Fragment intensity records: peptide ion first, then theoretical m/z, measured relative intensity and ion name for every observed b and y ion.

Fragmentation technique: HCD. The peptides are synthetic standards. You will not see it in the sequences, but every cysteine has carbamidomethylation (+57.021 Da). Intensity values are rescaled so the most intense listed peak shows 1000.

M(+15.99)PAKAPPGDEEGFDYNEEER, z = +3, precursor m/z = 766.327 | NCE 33
<peaks>
175.119 (I=159) y1
245.095 (I=154) b2
304.162 (I=226) y2
306.662 (I=23) b6++
316.133 (I=124) b3
383.699 (I=20) b8++
420.180 (I=14) y6++
433.204 (I=169) y3
441.213 (I=145) b9++
444.228 (I=93) b4
505.734 (I=211) b10++
515.265 (I=270) b5
551.228 (I=19) y8++
562.247 (I=186) y4
570.255 (I=157) b11++
598.766 (I=161) b12++
612.317 (I=43) b6
672.300 (I=44) b13++
676.290 (I=511) y5
729.814 (I=38) b14++
839.353 (I=792) y6
843.332 (I=52) y14++
881.419 (I=136) b9
891.858 (I=300) y15++
954.380 (I=1000) y7
1010.461 (I=111) b10
1026.943 (I=19) y18++
1101.448 (I=316) y8
1139.504 (I=43) b11
1158.470 (I=800) y9
1196.525 (I=86) b12
1287.512 (I=178) y10
1588.603 (I=18) y13
</peaks>

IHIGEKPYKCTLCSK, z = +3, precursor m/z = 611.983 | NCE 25
<peaks>
147.113 (I=56) y1
234.145 (I=37) y2
251.150 (I=580) b2
364.234 (I=172) b3
394.175 (I=32) y3
533.806 (I=39) b9++
550.298 (I=26) b5
578.778 (I=39) y9++
608.307 (I=23) y5
642.826 (I=66) y10++
707.347 (I=23) y11++
735.858 (I=419) y12++
768.338 (I=52) y6
792.400 (I=1000) y13++
1156.549 (I=46) y9
</peaks>

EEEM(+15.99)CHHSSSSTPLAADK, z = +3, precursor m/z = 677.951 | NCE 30
<peaks>
147.113 (I=398) y1
259.092 (I=258) b2
262.140 (I=535) y2
307.679 (I=444) y6++
333.177 (I=310) y3
404.214 (I=377) y4
600.796 (I=313) y12++
614.351 (I=1000) y6
749.341 (I=490) y14++
802.430 (I=341) y8
822.859 (I=522) y15++
887.380 (I=568) y16++
889.463 (I=494) y9
1063.527 (I=320) y11
</peaks>

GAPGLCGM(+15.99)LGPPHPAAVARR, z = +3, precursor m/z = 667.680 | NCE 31
<peaks>
129.066 (I=119) b2
175.119 (I=332) y1
226.119 (I=48) b3
283.140 (I=134) b4
370.730 (I=673) y7++
396.224 (I=60) b5
536.312 (I=491) y10++
564.823 (I=612) y11++
621.365 (I=372) y12++
694.883 (I=111) y13++
715.339 (I=146) b15++
723.393 (I=624) y14++
740.453 (I=238) y7
803.409 (I=1000) y15++
859.951 (I=186) y16++
888.461 (I=756) y17++
936.988 (I=591) y18++
</peaks>

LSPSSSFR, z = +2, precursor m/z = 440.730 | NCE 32
<peaks>
175.119 (I=139) y1
201.123 (I=173) b2
322.187 (I=39) y2
340.672 (I=1000) y6++
384.188 (I=66) y7++
409.219 (I=55) y3
496.251 (I=231) y4
583.283 (I=421) y5
680.336 (I=505) y6
767.368 (I=62) y7
</peaks>

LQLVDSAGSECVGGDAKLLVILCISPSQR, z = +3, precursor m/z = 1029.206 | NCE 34
<peaks>
175.119 (I=197) y1
242.150 (I=1000) b2
355.234 (I=362) b3
454.302 (I=45) b4
487.262 (I=227) y4
574.294 (I=274) y5
687.378 (I=107) y6
847.409 (I=271) y7
960.493 (I=300) y8
1043.561 (I=52) y19++
1073.577 (I=333) y9
1172.646 (I=239) y10
1180.109 (I=145) y22++
1215.628 (I=85) y23++
1259.144 (I=95) y24++
1285.730 (I=182) y11
1316.657 (I=131) y25++
1398.814 (I=119) y12
1422.733 (I=113) y27++
1827.016 (I=55) y17
</peaks>

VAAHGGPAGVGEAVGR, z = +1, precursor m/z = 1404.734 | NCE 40
<peaks>
171.113 (I=94) b2
175.119 (I=260) y1
232.140 (I=131) y2
331.209 (I=112) y3
379.209 (I=520) b4
402.246 (I=693) y4
436.230 (I=530) b5
493.252 (I=1000) b6
531.289 (I=126) y5
588.310 (I=243) y6
590.305 (I=100) b7
661.342 (I=447) b8
687.378 (I=79) y7
718.363 (I=834) b9
744.400 (I=198) y8
817.432 (I=536) b10
874.453 (I=230) b11
912.490 (I=243) y10
969.511 (I=202) y11
1003.496 (I=483) b12
1026.533 (I=282) y12
1074.533 (I=361) b13
1163.592 (I=104) y13
1173.601 (I=191) b14
1230.623 (I=86) b15
1234.629 (I=75) y14
</peaks>

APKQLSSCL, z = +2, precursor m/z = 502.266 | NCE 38
<peaks>
132.102 (I=1000) y1
169.097 (I=179) b2
292.133 (I=859) y2
297.192 (I=150) b3
425.251 (I=261) b4
538.335 (I=273) b5
625.367 (I=221) b6
712.399 (I=99) b7
835.434 (I=140) y7
872.429 (I=89) b8
</peaks>

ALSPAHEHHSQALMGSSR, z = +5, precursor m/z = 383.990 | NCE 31
<peaks>
175.095 (I=31) y3++
175.119 (I=233) y1
185.128 (I=218) b2
262.151 (I=320) y2
269.126 (I=18) y5++
272.160 (I=47) b3
349.183 (I=229) y3
406.204 (I=1000) y4
490.738 (I=28) b9++
534.255 (I=130) b10++
537.245 (I=262) y5
577.309 (I=19) b6
581.274 (I=25) b17+++
598.284 (I=179) b11++
633.802 (I=143) b12++
980.470 (I=18) b9
</peaks>

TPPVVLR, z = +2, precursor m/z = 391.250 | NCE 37
<peaks>
175.119 (I=376) y1
199.108 (I=80) b2
288.203 (I=67) y2
292.200 (I=169) y5++
340.726 (I=81) y6++
387.271 (I=174) y3
486.340 (I=204) y4
583.393 (I=1000) y5
</peaks>

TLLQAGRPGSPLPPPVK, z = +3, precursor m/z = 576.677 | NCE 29
<peaks>
147.113 (I=91) y1
215.139 (I=386) b2
246.181 (I=9) y2
269.173 (I=17) y5++
328.223 (I=61) b3
343.234 (I=25) y3
440.287 (I=73) y4
527.319 (I=11) b5
537.340 (I=253) y5
601.356 (I=214) y12++
636.875 (I=648) y13++
693.399 (I=22) b14++
700.904 (I=741) y14++
740.441 (I=50) b7
757.446 (I=1000) y15++
813.988 (I=42) y16++
981.548 (I=14) b10
988.583 (I=27) y10
</peaks>

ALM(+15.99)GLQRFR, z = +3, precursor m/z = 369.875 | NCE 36
<peaks>
175.119 (I=506) y1
185.128 (I=177) b2
239.648 (I=48) y3++
303.677 (I=125) y4++
322.187 (I=297) y2
360.219 (I=136) y5++
388.730 (I=1000) y6++
393.718 (I=121) b7++
462.248 (I=212) y7++
478.288 (I=76) y3
606.347 (I=71) y4
776.453 (I=48) y6
</peaks>

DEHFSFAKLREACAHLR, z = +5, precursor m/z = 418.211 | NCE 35
<peaks>
175.119 (I=363) y1
213.135 (I=232) y3++
245.077 (I=46) b2
248.653 (I=57) y4++
286.141 (I=17) y7+++
288.203 (I=534) y2
308.622 (I=13) b5++
328.668 (I=59) y5++
338.175 (I=14) y8+++
364.187 (I=34) y6++
375.870 (I=312) y9+++
382.136 (I=334) b3
411.212 (I=66) b10+++
418.568 (I=565) y10+++
425.262 (I=419) y3
428.708 (I=11) y7++
442.247 (I=773) y11+++
477.905 (I=14) b12+++
491.270 (I=244) y12+++
496.299 (I=221) y4
506.759 (I=161) y8++
520.281 (I=253) y13+++
529.204 (I=127) b4
563.301 (I=1000) y9++
569.303 (I=91) y14+++
616.236 (I=139) b5
627.348 (I=501) y10++
656.330 (I=80) y5
662.867 (I=528) y11++
727.367 (I=40) y6
736.401 (I=104) y12++
779.917 (I=81) y13++
856.409 (I=38) y7
</peaks>